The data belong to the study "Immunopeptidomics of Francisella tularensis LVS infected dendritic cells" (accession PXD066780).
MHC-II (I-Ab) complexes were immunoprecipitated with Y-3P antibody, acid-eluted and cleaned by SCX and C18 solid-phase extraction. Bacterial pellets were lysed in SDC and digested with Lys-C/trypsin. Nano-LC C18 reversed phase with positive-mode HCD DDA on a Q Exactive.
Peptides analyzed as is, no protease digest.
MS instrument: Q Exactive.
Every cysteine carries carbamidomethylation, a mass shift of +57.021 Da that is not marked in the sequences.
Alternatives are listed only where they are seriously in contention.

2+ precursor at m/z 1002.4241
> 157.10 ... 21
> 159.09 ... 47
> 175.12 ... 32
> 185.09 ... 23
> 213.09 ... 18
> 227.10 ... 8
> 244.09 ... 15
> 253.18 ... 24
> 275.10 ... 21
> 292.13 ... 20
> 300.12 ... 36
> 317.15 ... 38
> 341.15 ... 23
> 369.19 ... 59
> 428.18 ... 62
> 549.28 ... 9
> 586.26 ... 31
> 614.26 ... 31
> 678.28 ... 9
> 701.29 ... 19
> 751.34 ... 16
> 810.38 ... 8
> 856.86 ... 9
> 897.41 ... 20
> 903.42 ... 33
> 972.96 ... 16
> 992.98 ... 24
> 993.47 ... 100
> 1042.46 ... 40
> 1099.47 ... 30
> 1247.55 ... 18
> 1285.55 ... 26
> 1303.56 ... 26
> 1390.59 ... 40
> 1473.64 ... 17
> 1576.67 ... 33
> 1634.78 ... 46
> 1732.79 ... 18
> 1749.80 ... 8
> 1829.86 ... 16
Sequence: SPDQWSSSSPHSNISDWS 0.90
Mods: none
Elemental formula: C85H118N24O33
Calculated monoisotopic mass: 2002.8293 Da
Explained intensity: 45%
Bonds covered: 7 of 17
From protein: Neurogenic locus notch homolog protein 1 (Notch1, Q01705)
Residues: 2492-2509
Organism: Mus musculus
Precursor neutral mass: 2002.834 Da
Order not shown by the fragments: S1-P2, P10-D16, W17-S18
Fragment ions: y2 (292.13), y9 (1042.46), y12 (1303.56), y13 (1390.59), y14 (1576.67), b2 (185.09), b3 (300.12), b4 (428.18), b5 (614.26), b6 (701.29), b16++ (856.86), y12-H2O (1285.55), a2 (157.10), a5 (586.26), internal PDQ (341.15), internal PHSNI (549.28), imm. W (159.09)